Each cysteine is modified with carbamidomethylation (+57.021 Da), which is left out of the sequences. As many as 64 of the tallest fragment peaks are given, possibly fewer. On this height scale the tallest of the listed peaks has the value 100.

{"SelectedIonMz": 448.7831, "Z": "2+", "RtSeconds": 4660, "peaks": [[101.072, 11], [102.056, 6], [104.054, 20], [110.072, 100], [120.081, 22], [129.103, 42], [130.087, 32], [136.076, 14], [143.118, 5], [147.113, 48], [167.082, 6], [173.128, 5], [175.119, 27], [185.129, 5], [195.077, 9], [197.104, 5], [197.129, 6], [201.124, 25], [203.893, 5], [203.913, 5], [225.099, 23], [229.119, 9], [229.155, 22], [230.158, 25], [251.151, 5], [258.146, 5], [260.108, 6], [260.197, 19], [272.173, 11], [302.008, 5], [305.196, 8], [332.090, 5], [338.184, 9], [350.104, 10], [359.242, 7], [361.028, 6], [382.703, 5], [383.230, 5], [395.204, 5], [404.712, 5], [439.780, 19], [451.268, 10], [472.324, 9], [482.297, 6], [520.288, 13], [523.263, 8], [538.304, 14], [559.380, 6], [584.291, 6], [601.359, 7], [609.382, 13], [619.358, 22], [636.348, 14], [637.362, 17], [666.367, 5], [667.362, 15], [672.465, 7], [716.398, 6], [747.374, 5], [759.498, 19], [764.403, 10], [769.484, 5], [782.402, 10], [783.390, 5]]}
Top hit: HSILSVLK
Confidence in the match: very high
Lower-ranked matches: none close
Modified residues: none
Theoretical neutral mass: 895.5491 Da
Explained intensity: 52%
Cleavages seen: 7 of 7
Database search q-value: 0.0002
Protein: NAD(P)H-hydrate epimerase (NAXE, Q8NCW5)
Residues: 201-208
Protein's organism: Homo sapiens
Precursor neutral mass: 895.552 Da
Explained peaks: 110.072 is imm H, 147.113 is y1, 129.103 is y1-H2O, 130.087 is y1-NH3, 201.124 is int. SI, 225.099 is b2, 619.358 is b6-H2O, 759.498 is y7, 260.197 is y2, 439.780 is precursor-H2O^2, 637.362 is b6, 538.304 is b5, 520.288 is b5-H2O, 451.268 is b4, 338.184 is b3, 672.465 is y6, 559.380 is y5, 173.128 is int. SI-CO, 197.104 is a2

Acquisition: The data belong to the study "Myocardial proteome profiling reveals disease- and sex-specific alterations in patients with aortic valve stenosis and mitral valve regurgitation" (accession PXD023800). The biological source of the sample is Homo sapiens. The sample: run type: pooled QC; method: Q Exactive HF-X, label-free data-dependent acquisition, unfractionated. The protease here was trypsin. For these spectra the fragmentation method was HCD.